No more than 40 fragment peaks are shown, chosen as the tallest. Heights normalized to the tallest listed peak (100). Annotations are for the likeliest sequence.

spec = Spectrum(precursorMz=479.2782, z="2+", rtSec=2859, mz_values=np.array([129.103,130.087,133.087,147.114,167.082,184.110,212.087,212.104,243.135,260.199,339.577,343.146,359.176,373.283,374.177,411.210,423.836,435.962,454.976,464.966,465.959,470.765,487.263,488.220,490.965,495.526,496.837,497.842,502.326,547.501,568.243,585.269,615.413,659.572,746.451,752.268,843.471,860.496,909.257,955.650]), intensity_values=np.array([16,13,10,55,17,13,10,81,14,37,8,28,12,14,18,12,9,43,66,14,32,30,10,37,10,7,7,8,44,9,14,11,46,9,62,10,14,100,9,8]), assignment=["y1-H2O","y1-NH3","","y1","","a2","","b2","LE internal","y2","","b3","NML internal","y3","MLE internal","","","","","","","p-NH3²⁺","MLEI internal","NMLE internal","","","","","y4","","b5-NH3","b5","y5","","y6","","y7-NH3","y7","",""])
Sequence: PNMLEILK (confident)
Elemental formula: C43H76N10O12S; Calculated monoisotopic mass: 956.5365 Da; Matched intensity: 69%; Bond coverage: 7 of 7; Observed mass: 956.542 Da; Residues the ladder does not order: none

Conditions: Sample source (organism): Homo sapiens. Fragmentation was done with HCD.